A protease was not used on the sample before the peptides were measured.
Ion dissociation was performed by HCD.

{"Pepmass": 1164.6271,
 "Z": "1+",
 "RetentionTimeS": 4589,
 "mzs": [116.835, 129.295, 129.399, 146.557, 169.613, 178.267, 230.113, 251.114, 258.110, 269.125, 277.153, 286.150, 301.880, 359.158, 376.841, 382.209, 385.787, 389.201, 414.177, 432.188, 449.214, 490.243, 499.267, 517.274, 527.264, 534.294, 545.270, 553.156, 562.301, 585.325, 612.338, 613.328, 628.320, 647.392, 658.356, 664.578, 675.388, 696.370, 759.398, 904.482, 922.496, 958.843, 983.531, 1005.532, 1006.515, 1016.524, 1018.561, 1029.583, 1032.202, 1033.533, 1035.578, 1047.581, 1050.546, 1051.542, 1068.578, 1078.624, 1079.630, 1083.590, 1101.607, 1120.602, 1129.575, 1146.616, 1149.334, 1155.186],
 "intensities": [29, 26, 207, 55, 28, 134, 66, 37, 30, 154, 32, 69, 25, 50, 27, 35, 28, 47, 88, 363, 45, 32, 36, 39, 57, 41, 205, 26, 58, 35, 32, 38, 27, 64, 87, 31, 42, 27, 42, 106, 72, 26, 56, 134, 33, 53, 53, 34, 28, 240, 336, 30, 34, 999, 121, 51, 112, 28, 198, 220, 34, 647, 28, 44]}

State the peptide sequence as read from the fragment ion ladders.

The uncharged mass of the precursor at m/z 1164.6271 (1+) is 1163.620 Da.

Start at 19.018 (water plus a proton) and follow the y series from the C-terminus:
y? 389.201: +370.183 = residues not identified by this step
y? 490.243: +101.042 = T
y? 1035.578: +545.335 = residues not identified by this step
The whole peptide (MH+) lies 129.05 above the last y ion, matching E

b series, N-terminal residue first, counted from a proton (1.007):
b2 286.150: +285.143 = maybe E + R, or V + W; order not shown
b3 449.214: +163.064 = Y
b4 562.301: +113.087 = L/I
b5 675.388: +113.087 = L/I
b7 904.482: +229.094 = maybe Q + T; order not shown
b8 1033.533: +129.051 = E
Last b ion to MH+ minus water: 113.08 = L/I

Across the two ladders, b 286.150 to the complement of y 1035.578: 156.09 = R
Across the two ladders, b 904.482 to the complement of y 389.201: 128.05 = Q

So the match is ERYLLTQEL, and its mass works out to 1163.619 Da. These steps cannot tell L from I.

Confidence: 99%
Identified fragments:
b2	286.150
int TQE	359.158
y3	389.201
b3	449.214
y4	490.243
b4-NH3	545.270
b4	562.301
y5-H2O	585.325
b5-NH3	658.356
b5	675.388
b6-NH3	759.398
b7	904.482
a8	1005.532
b8-NH3	1016.524
y8-NH3	1018.561
b8	1033.533
y8	1035.578
prec-H2O	1146.616